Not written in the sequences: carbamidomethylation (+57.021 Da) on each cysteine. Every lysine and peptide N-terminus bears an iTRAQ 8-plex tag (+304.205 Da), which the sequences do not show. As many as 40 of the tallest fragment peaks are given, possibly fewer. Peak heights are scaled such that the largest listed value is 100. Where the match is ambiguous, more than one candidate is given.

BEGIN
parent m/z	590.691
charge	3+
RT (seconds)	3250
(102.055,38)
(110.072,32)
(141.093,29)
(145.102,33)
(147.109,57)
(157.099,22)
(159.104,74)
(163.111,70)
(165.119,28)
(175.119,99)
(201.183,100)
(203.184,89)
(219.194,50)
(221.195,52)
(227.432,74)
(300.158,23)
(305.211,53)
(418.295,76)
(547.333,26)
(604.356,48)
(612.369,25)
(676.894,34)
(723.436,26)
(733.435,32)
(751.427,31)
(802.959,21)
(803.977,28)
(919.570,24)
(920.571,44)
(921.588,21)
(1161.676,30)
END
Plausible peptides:
* IEGFVEALKR	confident, 99%
Monoisotopic mass: 1769.0661 Da | From protein: Translation initiation factor eIF2B subunit beta (EIF2B2, A0A452FEY1) | Location: 15-24 | Species: Capra hircus | Precursor neutral mass: 1769.051 Da
Peaks accounted for: 175.119 y1 | 418.295 b1 | 305.211 cleaved tag | 604.356 b3 | 920.571 y5 | 102.055 immonium E | 676.894 y9++ | 751.427 b4 | 547.333 b2 | 612.369 y8++

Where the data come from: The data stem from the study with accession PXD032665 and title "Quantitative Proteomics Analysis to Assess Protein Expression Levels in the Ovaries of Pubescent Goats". Species sampled: Capra hircus. Conditions of this sample: strain: Anhui white goat; material: ovary; itraq mix: prepubertal and pubertal ovaries. Protein digestion was performed with trypsin. Run on Q Exactive HF.